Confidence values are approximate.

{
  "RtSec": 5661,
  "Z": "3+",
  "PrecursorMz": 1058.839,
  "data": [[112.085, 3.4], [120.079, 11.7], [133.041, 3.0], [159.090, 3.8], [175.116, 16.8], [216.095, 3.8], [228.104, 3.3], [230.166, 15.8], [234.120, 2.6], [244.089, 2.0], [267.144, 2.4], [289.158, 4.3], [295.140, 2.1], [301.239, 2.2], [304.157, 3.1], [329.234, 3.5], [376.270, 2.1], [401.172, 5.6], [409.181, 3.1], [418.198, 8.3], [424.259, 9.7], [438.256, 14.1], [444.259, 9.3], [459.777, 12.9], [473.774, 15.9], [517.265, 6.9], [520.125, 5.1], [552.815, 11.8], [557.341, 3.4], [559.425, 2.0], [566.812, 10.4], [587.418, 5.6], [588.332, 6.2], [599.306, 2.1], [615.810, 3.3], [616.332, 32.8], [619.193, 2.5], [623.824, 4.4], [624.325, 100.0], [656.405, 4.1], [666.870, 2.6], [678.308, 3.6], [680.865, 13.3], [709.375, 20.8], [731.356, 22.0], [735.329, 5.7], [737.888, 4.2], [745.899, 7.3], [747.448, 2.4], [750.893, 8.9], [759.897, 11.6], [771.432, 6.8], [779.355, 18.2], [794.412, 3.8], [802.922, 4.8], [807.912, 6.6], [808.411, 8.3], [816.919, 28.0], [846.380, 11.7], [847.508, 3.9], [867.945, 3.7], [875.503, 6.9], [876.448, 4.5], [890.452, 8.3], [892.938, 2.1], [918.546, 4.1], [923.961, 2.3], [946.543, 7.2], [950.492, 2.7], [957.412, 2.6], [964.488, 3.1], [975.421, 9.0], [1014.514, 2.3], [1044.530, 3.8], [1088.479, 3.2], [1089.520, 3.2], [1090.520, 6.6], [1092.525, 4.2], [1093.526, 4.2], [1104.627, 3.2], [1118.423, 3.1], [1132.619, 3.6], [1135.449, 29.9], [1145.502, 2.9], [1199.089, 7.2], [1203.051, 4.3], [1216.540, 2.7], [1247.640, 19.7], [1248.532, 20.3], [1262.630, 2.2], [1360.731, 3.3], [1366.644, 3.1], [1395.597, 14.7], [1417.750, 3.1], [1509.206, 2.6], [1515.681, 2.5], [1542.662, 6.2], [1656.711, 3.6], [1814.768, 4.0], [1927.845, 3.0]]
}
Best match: (tmt)-K(tmt)C(cam)QAWDLGTNFFLC(cam)EDDVVNER (prob. 99%)
Mods: a TMT 6/10/11-plex tag on the N-terminus, a TMT 6/10/11-plex tag on K1, carbamidomethylation on C2 and carbamidomethylation on C14
Elemental formula: C133[13C]8H214N34[15N]2O43S2
Theoretical neutral mass: 3173.5316 Da
Cleavages seen: 21 of 21
Protein match: Ubiquitin-like modifier-activating enzyme 6 (Uba6, Q8C7R4)
Location: 95-116
Protein's organism: Mus musculus
Neutral mass: 3173.495 Da
Order not shown by the fragments: none
What each peak is:
- b6++, 624.33
- y5, 616.33
- y9, 1135.45
- b10++, 816.92
- y6, 731.36
- b8++, 709.38
- y10, 1248.53
- b6, 1247.64
- y1, 175.12
- b4++, 473.77
- whole tag, 230.17
- y11, 1395.60
- b3++, 438.26
- b7++, 680.87
- imm F, 120.08
- y7, 846.38
- b9++, 759.90
- b5++, 566.81
- y8, 975.42
- b9-H2O++, 750.89
- y3, 418.20
- b10-NH3++, 808.41
- b11++, 890.45
- b4, 946.54
- b3, 875.50
- y4, 517.27
- b10-H2O++, 807.91
- y12, 1542.66
- b1, 587.42
- y3-NH3, 401.17
- int(C(cam)EDD), 520.13
- a4, 918.55
- y15, 1814.77
- a3, 847.51
- imm W, 159.09
- int(TN), 216.10
- y13, 1656.71
- b5, 1132.62
- imm R-NH3, 112.09
- b6-NH3++, 615.81
- b7, 1360.73
- a5, 1104.63
- b8, 1417.75
- y9-NH3, 1118.42
- y2, 304.16
- int(NFF), 409.18
- y16, 1927.85
- imm C(cam), 133.04
- y8-H2O, 957.41
- b2, 747.45
- int(FF-CO), 267.14
- y5-NH3, 599.31
- int(FF), 295.14
- a1, 559.43
- int(NE), 244.09

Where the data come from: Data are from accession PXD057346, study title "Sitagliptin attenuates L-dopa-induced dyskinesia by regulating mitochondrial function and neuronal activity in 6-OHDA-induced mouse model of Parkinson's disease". Species of origin: Mus musculus. Protein digestion was performed with trypsin. The spectra come from Orbitrap Exploris 240, and fragmentation was by HCD.